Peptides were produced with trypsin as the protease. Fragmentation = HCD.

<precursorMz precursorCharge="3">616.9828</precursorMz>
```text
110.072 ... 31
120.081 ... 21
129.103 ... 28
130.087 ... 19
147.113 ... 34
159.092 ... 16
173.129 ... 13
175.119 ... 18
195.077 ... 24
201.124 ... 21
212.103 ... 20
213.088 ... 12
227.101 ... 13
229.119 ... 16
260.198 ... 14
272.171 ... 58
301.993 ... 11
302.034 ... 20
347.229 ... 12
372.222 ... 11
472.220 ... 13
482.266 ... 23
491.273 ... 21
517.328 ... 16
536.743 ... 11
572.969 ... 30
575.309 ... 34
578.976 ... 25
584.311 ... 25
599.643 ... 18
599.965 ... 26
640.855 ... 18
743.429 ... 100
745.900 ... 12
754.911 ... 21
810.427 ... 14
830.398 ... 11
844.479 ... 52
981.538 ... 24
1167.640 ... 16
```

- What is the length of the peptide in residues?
  Residue count: 16.

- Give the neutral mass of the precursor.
  1847.927 Da. Working: subtract the proton mass 1.00728 from the m/z, then multiply by 3.

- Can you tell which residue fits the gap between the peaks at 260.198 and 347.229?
  Gap of 87.031 observed, consistent with residue mass 87.032 for serine (S).

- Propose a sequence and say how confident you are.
  NPEDLIWHTPEGISIK
Reliability: 0.90
Competing matches: none in contention

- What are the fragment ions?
  y_1 (147.113) | y_2 (260.198) | y_3 (347.229) | y_7 (743.429) | y_7 2+ (372.222) | y_8 (844.479) | y_9 (981.538) | y_9 2+ (491.273) | y_10 2+ (584.311) | y_11 2+ (640.855) | y_13 2+ (754.911) | y_15 3+ (578.976) | b_2 (212.103) | y_1-H2O (129.103) | y_1-NH3 (130.087) | y_9-H2O 2+ (482.266) | y_10-H2O 2+ (575.309) | y_13-H2O 2+ (745.900) | y_14-H2O 2+ (810.427) | b_2-NH3 (195.077) | internal IS-CO (173.129) | internal IS (201.124) | internal PE (227.101) | internal DL (229.119) | imm(H) (110.072) | imm(W) (159.092)